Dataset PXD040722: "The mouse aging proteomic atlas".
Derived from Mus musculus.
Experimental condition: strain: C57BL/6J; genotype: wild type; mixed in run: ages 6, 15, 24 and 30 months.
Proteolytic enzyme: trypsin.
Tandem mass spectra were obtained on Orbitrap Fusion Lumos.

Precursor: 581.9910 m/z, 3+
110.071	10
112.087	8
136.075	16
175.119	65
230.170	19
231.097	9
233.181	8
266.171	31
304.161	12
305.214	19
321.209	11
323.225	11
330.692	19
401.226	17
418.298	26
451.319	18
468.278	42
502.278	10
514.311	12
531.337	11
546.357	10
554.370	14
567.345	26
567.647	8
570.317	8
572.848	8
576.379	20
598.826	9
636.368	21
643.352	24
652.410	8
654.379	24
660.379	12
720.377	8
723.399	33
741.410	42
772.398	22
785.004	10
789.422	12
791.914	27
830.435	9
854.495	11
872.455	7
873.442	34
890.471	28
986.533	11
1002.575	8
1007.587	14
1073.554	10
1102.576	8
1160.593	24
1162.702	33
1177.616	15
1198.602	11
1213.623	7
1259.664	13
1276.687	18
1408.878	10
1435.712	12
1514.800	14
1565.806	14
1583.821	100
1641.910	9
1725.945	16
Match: (tmtpro)-YVSSLTEEISRR - confident, 99%
Modifications: a TMTpro tag on the N-terminus | Elemental formula: C69[13C]7H127N19[15N]2O25 | Calculated monoisotopic mass: 1742.9488 Da | Precursor error: +1.4 ppm | Intensity explained: 57% | Backbone bonds with an ion: 9 of 11 | Protein: Protein ERGIC-53 (Lman1, Q9D0F3) | Taxon: Mus musculus | Observed mass: 1742.951 Da | Residues the ladder does not order: I9-R11
Marked peaks: 112.087: imm. R-NH3 | 136.075: imm. Y | 175.119: y1 | 231.097: internal TE | 266.171: y4++ | 305.214: cleaved tag | 330.692: y5++ | 401.226: y3-NH3 | 468.278: b1 | 502.278: y8++ | 514.311: y4-NH3 | 531.337: y4 | 567.345: b2 | 636.368: b3-H2O | 643.352: y5-NH3 | 654.379: b3 | 660.379: y5 | 723.399: b4-H2O | 741.410: b4 | 772.398: y6-NH3 | 789.422: y6 | 854.495: b5 | 872.455: y7-H2O | 873.442: y7-NH3 | 890.471: y7 | 986.533: y8-NH3 | 1073.554: y9-NH3 | 1160.593: y10-NH3 | 1177.616: y10 | 1213.623: b8 | 1259.664: y11-NH3 | 1276.687: y11